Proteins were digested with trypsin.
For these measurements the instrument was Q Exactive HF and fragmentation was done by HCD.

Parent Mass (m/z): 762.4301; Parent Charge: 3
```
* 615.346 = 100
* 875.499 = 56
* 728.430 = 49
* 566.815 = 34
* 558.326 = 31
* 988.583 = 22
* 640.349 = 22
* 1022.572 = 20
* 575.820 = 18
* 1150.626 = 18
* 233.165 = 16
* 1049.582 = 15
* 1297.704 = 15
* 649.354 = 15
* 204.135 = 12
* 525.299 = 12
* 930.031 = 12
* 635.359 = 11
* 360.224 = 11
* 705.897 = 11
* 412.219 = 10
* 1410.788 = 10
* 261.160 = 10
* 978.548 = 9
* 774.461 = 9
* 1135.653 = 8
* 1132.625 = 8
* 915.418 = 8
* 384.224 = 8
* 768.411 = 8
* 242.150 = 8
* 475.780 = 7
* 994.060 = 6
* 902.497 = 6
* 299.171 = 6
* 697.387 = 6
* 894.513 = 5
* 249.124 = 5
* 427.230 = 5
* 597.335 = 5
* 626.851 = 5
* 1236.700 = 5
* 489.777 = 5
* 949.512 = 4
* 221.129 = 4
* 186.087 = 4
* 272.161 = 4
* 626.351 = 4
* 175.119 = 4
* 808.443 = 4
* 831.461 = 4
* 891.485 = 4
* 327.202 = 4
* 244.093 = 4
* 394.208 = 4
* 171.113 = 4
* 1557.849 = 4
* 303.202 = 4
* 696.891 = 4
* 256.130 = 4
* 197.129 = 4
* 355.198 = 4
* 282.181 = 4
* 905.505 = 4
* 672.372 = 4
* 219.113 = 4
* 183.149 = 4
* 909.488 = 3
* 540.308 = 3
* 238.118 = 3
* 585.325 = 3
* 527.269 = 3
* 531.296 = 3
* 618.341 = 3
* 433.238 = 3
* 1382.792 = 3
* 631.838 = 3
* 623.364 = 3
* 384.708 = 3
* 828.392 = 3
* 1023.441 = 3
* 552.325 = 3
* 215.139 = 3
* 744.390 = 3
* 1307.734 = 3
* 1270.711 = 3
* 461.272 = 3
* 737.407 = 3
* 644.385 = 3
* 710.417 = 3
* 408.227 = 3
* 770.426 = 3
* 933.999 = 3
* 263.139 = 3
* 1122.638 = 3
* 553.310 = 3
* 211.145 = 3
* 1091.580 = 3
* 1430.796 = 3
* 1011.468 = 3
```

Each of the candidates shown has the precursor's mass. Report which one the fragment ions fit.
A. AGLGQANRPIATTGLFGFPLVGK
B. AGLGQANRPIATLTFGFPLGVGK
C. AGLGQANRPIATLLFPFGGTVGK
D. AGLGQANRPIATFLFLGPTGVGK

Chosen: D (AGLGQANRPIATFLFLGPTGVGK). The matched b and y ions number 22 for A, 24 for B, 23 for C and 33 for D.

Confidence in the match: very high, 99%
Explained peaks: GL internal = 171.113, PI-CO internal = 183.149, GQ internal = 186.087, y2+ = 204.135, PI internal = 211.145, TF-CO internal = 221.129, FL-CO internal = 233.165, GPT-H2O internal = 238.118, b3+ = 242.150, TF internal = 249.124, GPT internal = 256.130, FL internal = 261.160, PIA internal = 282.181, b4+ = 299.171, y3+ = 303.202, PTGV internal = 355.198, y4+ = 360.224, b8++ = 384.708, FLF internal = 408.227, PTGVG internal = 412.219, b5+ = 427.230, b9++ = 433.238, y5+ = 461.272, b10++ = 489.777, b11++ = 525.299, y6+ = 558.326, b12-H2O++ = 566.815, b12++ = 575.820, y7-H2O+ = 597.335, y7+ = 615.346, b13-H2O++ = 640.349, b13++ = 649.354, b14-H2O++ = 696.891, b14-NH3++ = 697.387, b14++ = 705.897, y8-H2O+ = 710.417, y8+ = 728.430, b8+ = 768.411, b15-H2O++ = 770.426, y9+ = 875.499, y17++ = 894.513, y18++ = 930.031, b10+ = 978.548, y10+ = 988.583, y19++ = 994.060, y20++ = 1022.572, b11+ = 1049.582, a12+ = 1122.638, b12-H2O+ = 1132.625, y11+ = 1135.653, b12+ = 1150.626, y12+ = 1236.700, b13+ = 1297.704, y13+ = 1307.734, a14+ = 1382.792, b14+ = 1410.788, b15+ = 1557.849